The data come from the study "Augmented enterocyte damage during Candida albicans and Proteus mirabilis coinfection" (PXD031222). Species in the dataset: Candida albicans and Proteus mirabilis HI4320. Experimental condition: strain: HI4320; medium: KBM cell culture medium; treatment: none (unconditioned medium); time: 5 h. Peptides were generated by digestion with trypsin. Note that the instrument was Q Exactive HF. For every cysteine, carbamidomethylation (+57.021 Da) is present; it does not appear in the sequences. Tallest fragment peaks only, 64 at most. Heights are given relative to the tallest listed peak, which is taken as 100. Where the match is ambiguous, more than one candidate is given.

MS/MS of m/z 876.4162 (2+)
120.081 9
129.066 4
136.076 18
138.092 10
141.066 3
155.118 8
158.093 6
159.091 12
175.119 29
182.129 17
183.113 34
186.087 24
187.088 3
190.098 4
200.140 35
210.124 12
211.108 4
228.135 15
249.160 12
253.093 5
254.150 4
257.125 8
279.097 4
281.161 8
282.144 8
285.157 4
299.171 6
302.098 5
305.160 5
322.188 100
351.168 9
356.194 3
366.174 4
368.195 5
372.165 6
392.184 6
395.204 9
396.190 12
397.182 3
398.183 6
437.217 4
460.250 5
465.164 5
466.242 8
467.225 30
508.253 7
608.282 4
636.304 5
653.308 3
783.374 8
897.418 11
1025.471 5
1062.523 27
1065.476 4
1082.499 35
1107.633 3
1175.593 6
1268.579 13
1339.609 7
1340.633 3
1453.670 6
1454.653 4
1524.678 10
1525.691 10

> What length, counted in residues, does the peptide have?
Number of residues: 15.

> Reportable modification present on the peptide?
No, there is none to report.

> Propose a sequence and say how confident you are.
QVANAWGQNFQADFR
ID confidence: 0.99
Runners-up: nothing close

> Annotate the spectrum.
175.119 is y(1); 322.188 is y(2); 437.217 is y(3); 508.253 is y(4); 636.304 is y(5); 783.374 is y(6); 897.418 is y(7); 1025.471 is y(8); 1082.499 is y(9); 1268.579 is y(10); 1339.609 is y(11); 1453.670 is y(12); 1524.678 is y(13); 228.135 is b(2); 299.171 is b(3); 158.093 is y(1)-NH3; 305.160 is y(2)-NH3; 1065.476 is y(9)-NH3; 210.124 is b(2)-H2O; 211.108 is b(2)-NH3; 281.161 is b(3)-H2O; 282.144 is b(3)-NH3; 395.204 is b(4)-H2O; 396.190 is b(4)-NH3; 466.242 is b(5)-H2O; 467.225 is b(5)-NH3; 653.308 is b(6)-NH3; 200.140 is a(2); 186.087 is AN internal; 257.125 is ANA internal; 285.157 is VAN internal; 356.194 is VANA internal; 372.165 is NAW internal; 120.081 is imm(F); 159.091 is imm(W); 187.088 is AN internal+i; 1525.691 is y(13)+i